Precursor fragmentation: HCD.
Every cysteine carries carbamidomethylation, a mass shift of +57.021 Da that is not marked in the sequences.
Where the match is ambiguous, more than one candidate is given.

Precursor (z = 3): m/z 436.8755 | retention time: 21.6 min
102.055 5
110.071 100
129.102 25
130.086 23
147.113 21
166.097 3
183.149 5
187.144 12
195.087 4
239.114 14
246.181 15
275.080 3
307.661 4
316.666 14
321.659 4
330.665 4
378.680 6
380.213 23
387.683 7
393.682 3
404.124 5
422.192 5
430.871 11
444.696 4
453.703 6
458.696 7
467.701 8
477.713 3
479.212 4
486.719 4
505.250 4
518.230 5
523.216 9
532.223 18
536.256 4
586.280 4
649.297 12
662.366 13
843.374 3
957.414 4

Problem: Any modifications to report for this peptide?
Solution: Negative.

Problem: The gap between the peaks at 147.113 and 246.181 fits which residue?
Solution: The residue mass of valine (V) is 99.068, which matches the gap of 99.068.

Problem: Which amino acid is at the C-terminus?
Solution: Lysine, K.

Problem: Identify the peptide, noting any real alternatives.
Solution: HTINGHNCEVK
Assignment confidence: 99%

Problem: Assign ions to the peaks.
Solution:
102.055 imm E
110.071 imm H
129.102 y1-H2O
130.086 y1-NH3
147.113 y1
195.087 internal GH
239.114 b2
246.181 y2
275.080 internal NC
321.659 b6-H2O²⁺
330.665 b6²⁺
378.680 b7-H2O²⁺
387.683 b7²⁺
393.682 y6²⁺
404.124 internal NCE
422.192 y7²⁺
430.871 parent-H2O³⁺
458.696 b8-H2O²⁺
467.701 b8²⁺
479.212 y8²⁺
505.250 b5-H2O
518.230 y4-NH3
523.216 b9-H2O²⁺
532.223 b9²⁺
586.280 y10²⁺
649.297 y5
843.374 y7
957.414 y8